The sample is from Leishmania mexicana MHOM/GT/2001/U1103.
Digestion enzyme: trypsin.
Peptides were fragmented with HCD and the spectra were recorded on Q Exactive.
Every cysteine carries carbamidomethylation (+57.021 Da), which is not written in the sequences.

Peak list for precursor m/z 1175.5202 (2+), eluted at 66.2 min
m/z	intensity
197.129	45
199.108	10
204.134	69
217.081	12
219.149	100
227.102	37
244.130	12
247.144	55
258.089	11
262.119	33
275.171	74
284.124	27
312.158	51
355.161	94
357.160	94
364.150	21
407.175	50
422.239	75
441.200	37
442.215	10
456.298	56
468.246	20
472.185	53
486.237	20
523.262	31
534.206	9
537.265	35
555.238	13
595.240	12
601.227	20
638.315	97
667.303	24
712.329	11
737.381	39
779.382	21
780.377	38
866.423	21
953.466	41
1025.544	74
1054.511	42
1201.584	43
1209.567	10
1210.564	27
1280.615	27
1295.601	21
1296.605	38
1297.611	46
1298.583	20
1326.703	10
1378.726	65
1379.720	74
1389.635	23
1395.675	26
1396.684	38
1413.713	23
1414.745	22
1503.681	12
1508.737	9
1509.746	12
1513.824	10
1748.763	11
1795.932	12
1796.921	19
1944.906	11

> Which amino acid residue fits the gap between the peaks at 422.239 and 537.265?
The peaks are 115.026 apart, matching aspartate (D) with residue mass 115.027.

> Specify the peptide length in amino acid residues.
21 residues long.

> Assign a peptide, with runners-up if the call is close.
FVCPVDENGMFTSEVTDFAGK (99%)

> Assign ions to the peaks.
a2 219.149 | y6 638.315 | int. VCP 357.160 | y4 422.239 | y3 275.171 | y2 204.134 | b2 247.144 | int. CPVD 472.185 | int. PVD 312.158 | b3 407.175 | y11 1201.584 | y10 1054.511 | y9 953.466 | y7 737.381 | int. PVDE 441.200 | y5 537.265 | y13 1389.635 | int. TDF 364.150 | y8 866.423 | int. PVDEN 555.238 | y14 1503.681